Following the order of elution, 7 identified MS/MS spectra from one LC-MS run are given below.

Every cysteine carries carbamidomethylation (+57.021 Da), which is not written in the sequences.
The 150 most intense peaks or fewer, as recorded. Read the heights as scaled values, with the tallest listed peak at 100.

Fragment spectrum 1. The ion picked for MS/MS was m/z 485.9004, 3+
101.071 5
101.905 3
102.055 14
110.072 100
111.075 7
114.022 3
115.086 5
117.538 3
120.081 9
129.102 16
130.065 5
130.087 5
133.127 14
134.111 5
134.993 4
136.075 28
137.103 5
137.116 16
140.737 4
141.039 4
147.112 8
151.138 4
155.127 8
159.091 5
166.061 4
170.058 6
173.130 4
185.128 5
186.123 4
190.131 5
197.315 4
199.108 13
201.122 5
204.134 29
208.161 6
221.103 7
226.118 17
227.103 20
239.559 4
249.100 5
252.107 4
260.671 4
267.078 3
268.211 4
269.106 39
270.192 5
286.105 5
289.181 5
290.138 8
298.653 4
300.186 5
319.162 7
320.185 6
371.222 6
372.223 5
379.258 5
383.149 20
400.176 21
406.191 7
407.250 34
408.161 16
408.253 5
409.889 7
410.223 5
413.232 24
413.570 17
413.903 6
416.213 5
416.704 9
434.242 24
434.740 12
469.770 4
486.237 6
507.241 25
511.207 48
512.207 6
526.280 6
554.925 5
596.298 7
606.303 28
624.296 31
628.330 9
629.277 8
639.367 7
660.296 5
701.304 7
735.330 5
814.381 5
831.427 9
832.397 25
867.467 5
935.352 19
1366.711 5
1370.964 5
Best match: MHNQIPQ[Deamidated]VTSDGK, confident
Chemical formula: C60H98N18O22S; Species: Homo sapiens
Peaks accounted for:
y1: 147.112
y2: 204.134
y3: 319.162
y4: 406.191
y5: 507.241
y6: 606.303
y8: 832.397
y8 2+: 416.704
b2: 269.106
b3: 383.149
b4: 511.207
b5: 624.296
y1-H2O: 129.102
y1-NH3: 130.087
y2-H2O: 186.123
y8-H2O: 814.381
a5: 596.298
internal VT-CO: 173.130
internal PQ[Deamidated]-CO: 199.108
internal VT: 201.122
internal PQ[Deamidated]: 227.103
internal HN: 252.107
internal PQ[Deamidated]VTSD: 629.277
immonium Q: 101.071
immonium H: 110.072
immonium H isotope: 111.075
b4 isotope: 512.207

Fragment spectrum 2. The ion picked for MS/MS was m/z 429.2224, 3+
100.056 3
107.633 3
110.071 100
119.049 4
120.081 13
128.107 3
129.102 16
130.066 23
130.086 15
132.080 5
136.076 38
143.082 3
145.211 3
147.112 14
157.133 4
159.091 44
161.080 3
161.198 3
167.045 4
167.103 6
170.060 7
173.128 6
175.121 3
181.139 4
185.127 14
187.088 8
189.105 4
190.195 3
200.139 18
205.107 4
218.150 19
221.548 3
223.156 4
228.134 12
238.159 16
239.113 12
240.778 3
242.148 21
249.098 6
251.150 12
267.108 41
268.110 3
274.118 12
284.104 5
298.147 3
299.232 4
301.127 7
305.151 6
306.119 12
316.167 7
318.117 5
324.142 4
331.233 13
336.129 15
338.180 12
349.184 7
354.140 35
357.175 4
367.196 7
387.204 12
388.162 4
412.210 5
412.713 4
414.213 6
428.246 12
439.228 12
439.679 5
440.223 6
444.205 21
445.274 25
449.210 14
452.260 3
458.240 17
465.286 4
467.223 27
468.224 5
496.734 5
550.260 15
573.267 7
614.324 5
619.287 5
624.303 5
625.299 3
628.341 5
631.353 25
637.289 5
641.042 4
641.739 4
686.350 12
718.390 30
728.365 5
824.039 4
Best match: HESLTSWNLAK, confident
Chemical formula: C57H88N16O18; Species: Homo sapiens
Peaks accounted for:
y1: 147.112
y2: 218.150
y3: 331.233
y4: 445.274
y5: 631.353
y6: 718.390
b2: 267.108
b3: 354.140
b4: 467.223
y1-H2O: 129.102
y1-NH3: 130.086
y2-H2O: 200.139
y5-NH3: 614.324
b2-H2O: 249.098
b3-H2O: 336.129
b4-H2O: 449.210
b5-H2O: 550.260
b6-H2O: 637.289
a2: 239.113
a4: 439.228
internal LA-CO: 157.133
internal LA: 185.127
internal NL: 228.134
internal SW: 274.118
internal WN: 301.127
internal SWN: 388.162
internal WNL: 414.213
immonium H: 110.071
immonium W: 159.091
b2 isotope: 268.110
b4 isotope: 468.224

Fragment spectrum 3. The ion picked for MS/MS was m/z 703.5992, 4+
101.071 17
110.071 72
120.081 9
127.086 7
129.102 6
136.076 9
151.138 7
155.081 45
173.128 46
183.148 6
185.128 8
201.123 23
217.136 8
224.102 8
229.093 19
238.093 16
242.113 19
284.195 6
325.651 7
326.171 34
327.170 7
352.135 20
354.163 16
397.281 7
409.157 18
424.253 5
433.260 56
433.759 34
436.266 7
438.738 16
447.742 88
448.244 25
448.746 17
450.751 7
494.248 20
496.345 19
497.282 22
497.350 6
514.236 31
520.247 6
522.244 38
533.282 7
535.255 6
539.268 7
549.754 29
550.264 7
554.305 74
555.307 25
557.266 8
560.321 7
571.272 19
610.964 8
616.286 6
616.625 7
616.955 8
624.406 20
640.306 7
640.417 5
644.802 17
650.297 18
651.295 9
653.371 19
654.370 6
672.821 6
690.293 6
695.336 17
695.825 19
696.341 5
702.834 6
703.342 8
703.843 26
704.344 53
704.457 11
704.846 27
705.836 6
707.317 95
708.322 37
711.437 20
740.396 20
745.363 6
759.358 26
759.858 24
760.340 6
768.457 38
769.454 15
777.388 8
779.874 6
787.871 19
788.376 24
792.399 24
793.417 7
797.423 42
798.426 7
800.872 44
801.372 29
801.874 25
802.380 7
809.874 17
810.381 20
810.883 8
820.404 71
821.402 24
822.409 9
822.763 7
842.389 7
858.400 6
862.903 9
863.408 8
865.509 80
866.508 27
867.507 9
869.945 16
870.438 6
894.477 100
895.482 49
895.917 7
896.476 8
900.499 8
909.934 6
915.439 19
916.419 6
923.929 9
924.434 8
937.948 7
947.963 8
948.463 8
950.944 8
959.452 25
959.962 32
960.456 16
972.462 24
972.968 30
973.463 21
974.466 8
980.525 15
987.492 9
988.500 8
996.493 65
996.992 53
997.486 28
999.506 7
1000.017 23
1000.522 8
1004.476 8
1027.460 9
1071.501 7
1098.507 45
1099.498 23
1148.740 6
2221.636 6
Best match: [Carbamyl]-GHNGLQGLPGIAGHHGDQGAPGSVGPAGPR, confident
Chemical formula: C118H183N43O38; Species: Homo sapiens
Peaks accounted for:
y5: 497.282
y6: 554.305
y7: 653.371
y8: 740.396
y9: 797.423
y10: 894.477
y10 2+: 447.742
y19 2+: 862.903
y21 2+: 947.963
y22 2+: 996.493
b2: 238.093
b3: 352.135
b4: 409.157
b5: 522.244
b6: 650.297
b6 2+: 325.651
b7: 707.317
b7 2+: 354.163
b8: 820.404
b15 2+: 745.363
b19 2+: 923.929
b19 3+: 616.286
b20 2+: 959.452
y10-H2O 2+: 438.738
y22-H2O 2+: 987.492
b7-NH3: 690.293
b20-NH3 2+: 950.944
b23-NH3 2+: 1071.501
a5: 494.248
internal PG-CO: 127.086
internal PG: 155.081
internal IA: 185.128
internal PGS-H2O: 224.102
internal PGS: 242.113
internal PGIAGH: 533.282
immonium Q: 101.071
immonium H: 110.071
y10 2+ isotope: 448.244
y10 2+ 2nd isotope: 448.746
y6 isotope: 555.307
b19 3+ isotope: 616.625
b19 3+ 2nd isotope: 616.955
b6 isotope: 651.295
y7 isotope: 654.370
b7 isotope: 708.322
y9 isotope: 798.426
b8 isotope: 821.402
b8 2nd isotope: 822.409
y19 2+ isotope: 863.408
y10 isotope: 895.482
b19 2+ isotope: 924.434
y21 2+ isotope: 948.463
b20 2+ isotope: 959.962
b20 2+ 2nd isotope: 960.456
y22 2+ isotope: 996.992
y22 2+ 2nd isotope: 997.486

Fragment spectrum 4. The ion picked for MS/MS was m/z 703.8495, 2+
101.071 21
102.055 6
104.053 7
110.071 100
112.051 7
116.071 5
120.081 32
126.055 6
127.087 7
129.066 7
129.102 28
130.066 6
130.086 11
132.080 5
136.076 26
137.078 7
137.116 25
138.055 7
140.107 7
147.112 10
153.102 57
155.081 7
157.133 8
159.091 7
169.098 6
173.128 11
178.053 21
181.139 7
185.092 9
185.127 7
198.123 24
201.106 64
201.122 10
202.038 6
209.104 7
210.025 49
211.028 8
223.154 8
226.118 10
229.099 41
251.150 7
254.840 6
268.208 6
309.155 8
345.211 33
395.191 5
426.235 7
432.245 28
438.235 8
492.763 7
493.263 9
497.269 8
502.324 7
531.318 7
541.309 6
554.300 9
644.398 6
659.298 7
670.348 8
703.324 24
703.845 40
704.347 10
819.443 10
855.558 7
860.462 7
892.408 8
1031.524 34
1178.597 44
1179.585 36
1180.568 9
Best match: PMFGNSEIVSPTK, confident
Chemical formula: C62H99N15O20S; Species: Homo sapiens
Peaks accounted for:
y1: 147.112
y3: 345.211
y4: 432.245
y5: 531.318
y6: 644.398
y8: 860.462
y10: 1031.524
y11: 1178.597
b2: 229.099
y1-H2O: 129.102
y1-NH3: 130.086
a2: 201.106
precursor 2+: 703.845
immonium E: 102.055
immonium M: 104.053
immonium F: 120.081
precursor 2+ isotope: 704.347

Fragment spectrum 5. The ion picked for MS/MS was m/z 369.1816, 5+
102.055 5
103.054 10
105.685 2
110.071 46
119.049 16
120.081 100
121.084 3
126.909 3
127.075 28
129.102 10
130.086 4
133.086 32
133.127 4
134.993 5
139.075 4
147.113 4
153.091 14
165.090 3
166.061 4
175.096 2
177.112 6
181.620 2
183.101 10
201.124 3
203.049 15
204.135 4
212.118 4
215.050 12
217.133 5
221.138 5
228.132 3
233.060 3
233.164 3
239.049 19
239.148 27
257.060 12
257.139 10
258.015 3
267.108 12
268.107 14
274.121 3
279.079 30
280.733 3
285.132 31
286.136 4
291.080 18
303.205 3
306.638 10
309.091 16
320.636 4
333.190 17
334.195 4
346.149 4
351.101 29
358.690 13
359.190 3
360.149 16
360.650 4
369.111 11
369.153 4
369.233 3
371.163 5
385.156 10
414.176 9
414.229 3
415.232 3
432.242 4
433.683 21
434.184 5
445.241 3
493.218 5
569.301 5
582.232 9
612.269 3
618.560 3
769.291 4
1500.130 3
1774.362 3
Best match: FHMSHEPFIFHEVGK, confident
Chemical formula: C87H120N22O21S; Species: Homo sapiens
Peaks accounted for:
y1: 147.113
y2: 204.135
y3: 303.205
y4: 432.242
y5: 569.301
y6 2+: 358.690
y7 2+: 415.232
b2: 285.132
b5 2+: 320.636
b6 2+: 385.156
b7 2+: 433.683
y1-H2O: 129.102
y1-NH3: 130.086
y4-H2O: 414.229
a2: 257.139
internal FHE: 414.176
immonium E: 102.055
immonium H: 110.071
immonium F: 120.081
immonium F isotope: 121.084
b2 isotope: 286.136
y6 2+ isotope: 359.190
b7 2+ isotope: 434.184

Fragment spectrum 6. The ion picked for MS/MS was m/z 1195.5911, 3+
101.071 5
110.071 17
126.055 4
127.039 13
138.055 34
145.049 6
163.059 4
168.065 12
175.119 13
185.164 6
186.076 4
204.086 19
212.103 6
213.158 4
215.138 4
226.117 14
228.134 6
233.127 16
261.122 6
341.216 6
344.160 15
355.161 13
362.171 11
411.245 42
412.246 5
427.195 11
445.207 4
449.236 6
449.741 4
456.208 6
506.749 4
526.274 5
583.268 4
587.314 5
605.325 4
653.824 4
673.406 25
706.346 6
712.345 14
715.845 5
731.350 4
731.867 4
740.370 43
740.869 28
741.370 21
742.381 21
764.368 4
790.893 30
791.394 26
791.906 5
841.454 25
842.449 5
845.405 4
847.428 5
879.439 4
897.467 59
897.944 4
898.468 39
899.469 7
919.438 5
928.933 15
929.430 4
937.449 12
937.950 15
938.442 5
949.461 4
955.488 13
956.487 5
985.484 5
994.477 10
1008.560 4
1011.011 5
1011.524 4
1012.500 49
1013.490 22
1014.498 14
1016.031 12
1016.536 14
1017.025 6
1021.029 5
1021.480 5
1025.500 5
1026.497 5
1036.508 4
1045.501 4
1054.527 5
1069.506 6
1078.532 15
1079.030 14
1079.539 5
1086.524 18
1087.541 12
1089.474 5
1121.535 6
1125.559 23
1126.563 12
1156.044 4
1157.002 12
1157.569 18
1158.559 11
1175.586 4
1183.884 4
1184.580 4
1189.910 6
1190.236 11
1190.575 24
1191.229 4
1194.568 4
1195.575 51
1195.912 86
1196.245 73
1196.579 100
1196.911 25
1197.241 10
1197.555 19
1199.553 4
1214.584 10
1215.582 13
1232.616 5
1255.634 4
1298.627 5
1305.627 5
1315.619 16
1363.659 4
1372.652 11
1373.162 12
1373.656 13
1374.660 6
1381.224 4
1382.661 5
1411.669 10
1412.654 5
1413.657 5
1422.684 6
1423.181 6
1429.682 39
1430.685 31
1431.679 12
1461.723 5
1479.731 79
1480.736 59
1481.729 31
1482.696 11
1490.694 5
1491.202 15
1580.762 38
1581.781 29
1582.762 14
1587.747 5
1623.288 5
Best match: IVQTYHVNMAGTNPYTTITPQEIN[Deamidated]GKWDHVR, confident
Chemical formula: C159H242N44O49S; Species: Homo sapiens
Peaks accounted for:
y1: 175.119
y3: 411.245
y4: 526.274
y5: 712.345
y7: 897.467
y7 2+: 449.236
y8: 1012.500
y8 2+: 506.749
y9: 1125.559
y11: 1382.661
y12: 1479.731
y12 2+: 740.370
y13: 1580.762
y13 2+: 790.893
y14 2+: 847.428
y15 2+: 897.944
y18 2+: 1078.532
y23 2+: 1315.619
y24 2+: 1372.652
y26 2+: 1490.694
b2: 213.158
b3: 341.216
b5: 605.325
b7: 841.454
b8: 955.488
b9: 1086.524
b10: 1157.569
b11: 1214.584
b13: 1429.682
b15 2+: 845.405
b28 2+: 1587.747
y7-H2O: 879.439
y8-H2O: 994.477
y12-H2O: 1461.723
y12-H2O 2+: 731.350
y12-NH3 2+: 731.867
y17-H2O 2+: 1021.029
y17-NH3 2+: 1021.480
y24-H2O 2+: 1363.659
b5-H2O: 587.314
b9-NH3: 1069.506
b11-NH3: 1197.555
b12-NH3: 1298.627
b13-H2O: 1411.669
b13-NH3: 1412.654
b13-H2O 2+: 706.346
b17-H2O 2+: 937.449
b17-NH3 2+: 937.950
a2: 185.164
precursor-NH3 3+: 1189.910
internal NP: 212.103
internal TI: 215.138
internal PQ: 226.117
internal VQ: 228.134
internal PY-CO: 233.127
internal PY: 261.122
internal PYT-H2O: 344.160
internal PQE: 355.161
internal PYT: 362.171
internal TPQE: 456.208
internal PQEIN[Deamidated]: 583.268
immonium Q: 101.071
immonium H: 110.071
y3 isotope: 412.246
y7 2+ isotope: 449.741
y12 2+ isotope: 740.869
y12 2+ 2nd isotope: 741.370
y13 2+ isotope: 791.394
y7 isotope: 898.468
y7 2nd isotope: 899.469
b8 isotope: 956.487
y18 2+ isotope: 1079.030
y18 2+ 2nd isotope: 1079.539
y9 isotope: 1126.563
precursor-NH3 3+ isotope: 1190.236
precursor-NH3 3+ 2nd isotope: 1190.575
b11 isotope: 1215.582
y24 2+ isotope: 1373.162
y24 2+ 2nd isotope: 1373.656
b13-NH3 isotope: 1413.657
b13 isotope: 1430.685
b13 2nd isotope: 1431.679
y12 isotope: 1480.736
y12 2nd isotope: 1481.729
y26 2+ isotope: 1491.202

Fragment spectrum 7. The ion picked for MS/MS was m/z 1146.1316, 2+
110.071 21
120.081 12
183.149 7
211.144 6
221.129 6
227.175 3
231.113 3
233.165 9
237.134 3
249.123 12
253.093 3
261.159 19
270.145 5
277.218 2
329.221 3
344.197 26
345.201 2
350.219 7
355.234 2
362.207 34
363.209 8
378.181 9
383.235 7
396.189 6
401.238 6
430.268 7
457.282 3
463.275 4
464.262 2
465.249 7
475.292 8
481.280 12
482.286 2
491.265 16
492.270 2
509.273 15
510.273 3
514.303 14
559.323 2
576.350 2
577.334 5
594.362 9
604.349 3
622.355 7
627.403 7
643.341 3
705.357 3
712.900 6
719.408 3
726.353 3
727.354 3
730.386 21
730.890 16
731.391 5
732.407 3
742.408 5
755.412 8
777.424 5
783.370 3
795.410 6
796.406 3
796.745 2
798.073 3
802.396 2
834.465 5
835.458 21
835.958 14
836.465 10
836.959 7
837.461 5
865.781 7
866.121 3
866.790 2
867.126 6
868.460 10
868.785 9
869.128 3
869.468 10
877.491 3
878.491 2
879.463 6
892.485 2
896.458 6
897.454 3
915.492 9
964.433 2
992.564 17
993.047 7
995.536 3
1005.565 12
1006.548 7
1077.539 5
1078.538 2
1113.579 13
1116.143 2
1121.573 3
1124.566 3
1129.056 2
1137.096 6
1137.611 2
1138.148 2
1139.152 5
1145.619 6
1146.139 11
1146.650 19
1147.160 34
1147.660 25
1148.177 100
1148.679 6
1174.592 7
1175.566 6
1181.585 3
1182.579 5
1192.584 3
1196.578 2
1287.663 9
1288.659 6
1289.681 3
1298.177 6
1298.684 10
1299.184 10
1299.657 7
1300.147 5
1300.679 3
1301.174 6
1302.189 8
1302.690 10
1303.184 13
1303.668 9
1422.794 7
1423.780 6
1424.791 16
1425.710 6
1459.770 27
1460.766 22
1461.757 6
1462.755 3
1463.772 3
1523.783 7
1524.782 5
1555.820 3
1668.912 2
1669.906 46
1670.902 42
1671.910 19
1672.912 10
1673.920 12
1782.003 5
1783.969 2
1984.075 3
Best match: LFTFLPLPEIDHIMQLHVK, confident
Chemical formula: C110H171N25O26S; Species: Homo sapiens
Peaks accounted for:
y3: 383.235
y6: 755.412
y8: 1005.565
y12: 1459.770
y12 2+: 730.386
y14: 1669.906
y14 2+: 835.458
b2: 261.159
b3: 362.207
b4: 509.273
b5: 622.355
b6: 719.408
y13-NH3: 1555.820
b3-H2O: 344.197
b4-H2O: 491.265
b5-H2O: 604.349
a2: 233.165
a4: 481.280
a5: 594.362
internal LHV: 350.219
internal FTF-H2O: 378.181
internal FTF: 396.189
internal PEIDHI: 705.357
immonium H: 110.071
immonium F: 120.081
b3-H2O isotope: 345.201
b3 isotope: 363.209
a4 isotope: 482.286
b4-H2O isotope: 492.270
b4 isotope: 510.273
y12 2+ isotope: 730.890
y12 2+ 2nd isotope: 731.391
y14 2+ isotope: 835.958
y14 2+ 2nd isotope: 836.465
y14 2+ 3rd isotope: 836.959
y12 isotope: 1460.766
y12 2nd isotope: 1461.757
y12 3rd isotope: 1462.755
y14 isotope: 1670.902
y14 2nd isotope: 1671.910
y14 3rd isotope: 1672.912

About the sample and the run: The biological source of the sample is Homo sapiens. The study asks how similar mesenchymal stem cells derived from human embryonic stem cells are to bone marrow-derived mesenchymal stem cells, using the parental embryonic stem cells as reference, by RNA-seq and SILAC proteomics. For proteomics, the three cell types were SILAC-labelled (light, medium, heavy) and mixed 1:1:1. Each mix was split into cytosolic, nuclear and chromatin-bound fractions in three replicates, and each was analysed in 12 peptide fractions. Conditions of this sample: material: cultured cells; method: SILAC triplex (light, medium, heavy), Q Exactive HCD DDA; mixed cell types: embryonic stem cells, embryonic stem cell-derived MSC, bone marrow-derived MSC; extract: nuclear protein fraction; fraction: 7. Proteolysis: trypsin. Precursor fragmentation: HCD.